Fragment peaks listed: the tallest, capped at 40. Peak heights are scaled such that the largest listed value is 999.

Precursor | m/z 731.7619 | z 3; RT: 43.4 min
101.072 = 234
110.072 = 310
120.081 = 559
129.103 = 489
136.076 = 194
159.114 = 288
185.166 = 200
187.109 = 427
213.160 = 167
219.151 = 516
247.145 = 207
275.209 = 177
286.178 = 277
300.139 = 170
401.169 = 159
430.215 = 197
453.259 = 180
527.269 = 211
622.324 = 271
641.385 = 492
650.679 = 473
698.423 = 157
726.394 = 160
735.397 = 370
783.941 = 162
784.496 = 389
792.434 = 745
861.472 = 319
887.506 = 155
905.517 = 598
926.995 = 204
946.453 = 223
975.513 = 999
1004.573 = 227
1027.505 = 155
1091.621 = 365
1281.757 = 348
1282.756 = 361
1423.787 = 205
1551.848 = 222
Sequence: SVVLDLGDIPALLVNEKEIR
Reliability: 0.90
Mods: none | Chemical formula: C98H169N25O31 | Calculated monoisotopic mass: 2192.2416 Da | Explained intensity: 20% | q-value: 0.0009 | Protein: histidine kinase (DEACI_0612, A0A8S0Y2F1) | Location: 513-532 | Measured neutral mass: 2192.264 Da
Labelled peaks:
101.072 = 234 ?
110.072 = 310 ?
120.081 = 559 ?
129.103 = 489 ?
136.076 = 194 ?
159.114 = 288 a2
185.166 = 200 ?
187.109 = 427 b2
213.160 = 167 ?
219.151 = 516 ?
247.145 = 207 ?
275.209 = 177 ?
286.178 = 277 b3
300.139 = 170 ?
401.169 = 159 ?
430.215 = 197 ?
453.259 = 180 ?
527.269 = 211 ?
622.324 = 271 ?
641.385 = 492 y11^2+
650.679 = 473 ?
698.423 = 157 ?
726.394 = 160 ?
735.397 = 370 ?
783.941 = 162 y14^2+
784.496 = 389 ?
792.434 = 745 ?
861.472 = 319 ?
887.506 = 155 y7
905.517 = 598 ?
926.995 = 204 ?
946.453 = 223 ?
975.513 = 999 ?
1004.573 = 227 ?
1027.505 = 155 ?
1091.621 = 365 ?
1281.757 = 348 y11
1282.756 = 361 y11 iso1
1423.787 = 205 ?
1551.848 = 222 ?
Probably mixed in: VFPMAVQFNASVIGLTMDKK/3 at m/z 732.73, with b2 247.145, y2 275.209, y5 622.324, y7 792.434, y8 905.517, y10 1091.621

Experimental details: Material from Acididesulfobacillus acetoxydans was analysed. The sample: strain: DSM 29876; material: cells; medium: anoxic basal medium with glycerol and yeast extract; time: mid-exponential phase; treatment: nitrate as electron acceptor (20 mM nitrate). Digestion of the proteins employed trypsin. How were the spectra acquired? On Orbitrap Exploris 480, using HCD.